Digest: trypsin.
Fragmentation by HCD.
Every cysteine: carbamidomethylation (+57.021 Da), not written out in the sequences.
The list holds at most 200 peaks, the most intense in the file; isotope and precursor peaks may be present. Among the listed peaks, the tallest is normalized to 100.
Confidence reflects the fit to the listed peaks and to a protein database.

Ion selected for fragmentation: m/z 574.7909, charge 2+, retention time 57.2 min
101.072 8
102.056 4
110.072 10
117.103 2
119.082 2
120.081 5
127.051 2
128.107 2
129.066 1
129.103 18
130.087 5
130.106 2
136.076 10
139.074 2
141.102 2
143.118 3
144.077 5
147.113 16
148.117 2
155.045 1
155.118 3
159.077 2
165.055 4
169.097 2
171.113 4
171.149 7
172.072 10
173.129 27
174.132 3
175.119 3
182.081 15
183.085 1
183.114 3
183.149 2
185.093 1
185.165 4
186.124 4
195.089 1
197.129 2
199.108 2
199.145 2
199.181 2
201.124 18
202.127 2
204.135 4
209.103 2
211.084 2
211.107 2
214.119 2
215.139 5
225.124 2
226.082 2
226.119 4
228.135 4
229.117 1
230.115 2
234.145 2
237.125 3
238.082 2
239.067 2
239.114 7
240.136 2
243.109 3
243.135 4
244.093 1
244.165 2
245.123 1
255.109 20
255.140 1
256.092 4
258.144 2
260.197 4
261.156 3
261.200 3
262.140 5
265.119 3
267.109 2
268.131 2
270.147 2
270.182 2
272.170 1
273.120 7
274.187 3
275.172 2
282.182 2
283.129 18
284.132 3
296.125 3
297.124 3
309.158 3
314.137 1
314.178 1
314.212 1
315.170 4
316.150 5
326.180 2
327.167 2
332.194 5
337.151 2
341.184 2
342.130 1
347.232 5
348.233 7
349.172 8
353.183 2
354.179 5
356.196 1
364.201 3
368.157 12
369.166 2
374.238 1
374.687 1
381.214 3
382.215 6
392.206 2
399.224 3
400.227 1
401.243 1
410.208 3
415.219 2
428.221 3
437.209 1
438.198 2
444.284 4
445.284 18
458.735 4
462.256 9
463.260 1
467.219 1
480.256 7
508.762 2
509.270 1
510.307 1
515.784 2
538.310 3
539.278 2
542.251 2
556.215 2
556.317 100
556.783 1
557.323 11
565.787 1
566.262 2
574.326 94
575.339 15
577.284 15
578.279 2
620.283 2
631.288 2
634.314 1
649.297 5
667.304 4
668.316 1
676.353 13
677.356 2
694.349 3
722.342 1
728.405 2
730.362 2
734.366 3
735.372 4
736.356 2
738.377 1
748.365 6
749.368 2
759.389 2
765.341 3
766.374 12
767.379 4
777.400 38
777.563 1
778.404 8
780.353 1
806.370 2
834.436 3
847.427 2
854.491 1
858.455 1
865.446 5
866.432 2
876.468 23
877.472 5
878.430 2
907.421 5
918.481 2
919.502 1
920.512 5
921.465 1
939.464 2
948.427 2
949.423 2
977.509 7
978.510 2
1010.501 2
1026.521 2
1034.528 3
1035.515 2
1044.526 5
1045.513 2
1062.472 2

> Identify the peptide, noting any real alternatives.
1. NGTVTVDLSDK, 99%

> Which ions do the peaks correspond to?
m/z 147.113: y1
m/z 262.140: y2
m/z 349.172: y3
m/z 462.256: y4
m/z 577.284: y5
m/z 676.353: y6
m/z 777.400: y7
m/z 876.468: y8
m/z 977.509: y9
m/z 1034.528: y10
m/z 172.072: b2
m/z 273.120: b3
m/z 129.103: y1-H2O
m/z 130.087: y1-NH3
m/z 759.389: y7-H2O
m/z 858.455: y8-H2O
m/z 480.256: y9-H2O++
m/z 508.762: y10-H2O++
m/z 155.045: b2-NH3
m/z 255.109: b3-H2O
m/z 256.092: b3-NH3
m/z 354.179: b4-H2O
m/z 144.077: a2
m/z 245.123: a3
m/z 565.787: p-H2O++
m/z 240.136: int(GTV-H2O)
m/z 258.144: int(GTV)
m/z 316.150: int(TVD)
m/z 401.243: int(TVTV)
m/z 415.219: int(VTVD)
m/z 130.106: y1-H2O isotope
m/z 148.117: y1 isotope
m/z 463.260: y4 isotope
m/z 677.356: y6 isotope
m/z 778.404: y7 isotope
m/z 877.472: y8 isotope
m/z 978.510: y9 isotope